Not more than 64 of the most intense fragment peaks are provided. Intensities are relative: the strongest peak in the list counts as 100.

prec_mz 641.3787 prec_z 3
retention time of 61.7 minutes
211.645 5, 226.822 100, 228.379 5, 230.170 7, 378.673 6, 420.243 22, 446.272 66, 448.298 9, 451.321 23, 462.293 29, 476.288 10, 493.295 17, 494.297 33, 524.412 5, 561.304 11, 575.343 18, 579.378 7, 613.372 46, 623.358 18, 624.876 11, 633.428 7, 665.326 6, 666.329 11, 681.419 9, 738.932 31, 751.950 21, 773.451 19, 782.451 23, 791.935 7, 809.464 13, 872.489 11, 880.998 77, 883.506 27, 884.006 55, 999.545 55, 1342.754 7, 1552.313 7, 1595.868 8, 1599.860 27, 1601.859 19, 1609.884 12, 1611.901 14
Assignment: (tmtpro)-N(deam)AK(tmtpro)PEVLDSIAR
Posterior probability: 99%
Chemical formula: C72[13C]14H146N18[15N]4O26 | Precursor mass error: +0.7 ppm | Intensity explained: 34% | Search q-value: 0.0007 | Measured neutral mass: 1921.114 Da
Labelled peaks: y4 446.272 | y5 561.304 | y7 773.451 | y9 999.545 | y11++ 751.950 | b1 420.243 | b3++ 462.293 | b5++ 575.343 | b6++ 624.876 | b7++ 681.419 | b8++ 738.932 | b9++ 782.451

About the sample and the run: Digestion: trypsin. Spectra were acquired on Orbitrap Fusion Lumos.